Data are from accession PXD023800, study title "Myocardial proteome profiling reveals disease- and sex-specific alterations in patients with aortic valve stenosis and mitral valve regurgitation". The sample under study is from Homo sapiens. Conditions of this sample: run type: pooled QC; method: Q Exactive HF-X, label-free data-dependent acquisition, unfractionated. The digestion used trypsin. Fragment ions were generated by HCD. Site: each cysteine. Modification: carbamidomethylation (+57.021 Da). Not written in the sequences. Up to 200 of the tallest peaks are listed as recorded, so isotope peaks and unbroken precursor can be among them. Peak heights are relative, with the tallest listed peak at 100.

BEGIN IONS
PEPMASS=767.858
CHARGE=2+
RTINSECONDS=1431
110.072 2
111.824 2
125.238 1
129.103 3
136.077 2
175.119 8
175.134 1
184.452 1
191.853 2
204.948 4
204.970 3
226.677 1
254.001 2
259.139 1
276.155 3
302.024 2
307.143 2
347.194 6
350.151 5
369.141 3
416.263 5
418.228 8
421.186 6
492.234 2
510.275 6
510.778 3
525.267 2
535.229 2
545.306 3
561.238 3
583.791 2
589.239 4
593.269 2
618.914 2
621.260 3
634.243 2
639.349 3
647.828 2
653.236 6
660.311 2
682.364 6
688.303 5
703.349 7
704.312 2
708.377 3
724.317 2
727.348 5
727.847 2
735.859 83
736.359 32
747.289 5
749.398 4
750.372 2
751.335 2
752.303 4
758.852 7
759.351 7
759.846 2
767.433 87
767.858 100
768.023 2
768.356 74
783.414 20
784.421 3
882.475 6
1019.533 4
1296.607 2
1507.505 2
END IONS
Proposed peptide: (-17.03)-QEQM(+15.99)HVTHEQIR
Match confidence: confident
Mods: cyclisation to pyroglutamate on the N-terminus and oxidation on M4; Calculated mass: 1533.6994 Da; Intensity explained: 66%; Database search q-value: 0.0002; From protein: Titin (TTN, Q8WZ42); Taxon: Homo sapiens
Peak labels:
  767.858 parent^2+
  735.859 parent-CH4SO^2+
  768.356 parent^2+ isotope
  736.359 parent-CH4SO^2+ isotope
  783.414 y6
  175.119 y1
  758.852 parent-H2O^2+
  759.351 parent-H2O^2+ isotope
  682.364 y5
  653.236 b5
  882.475 y7
  510.275 y8^2+
  688.303 b6-CH4SO
  416.263 y3
  1019.533 y8
  752.303 b6
  589.239 b5-CH4SO
  784.421 y6 isotope
  545.306 y4
  510.778 y8^2+ isotope
  369.141 b3
  759.846 parent-H2O^2+ 2nd isotope
  1296.607 b11-CH4SO
  110.072 imm. H
  583.791 y9^2+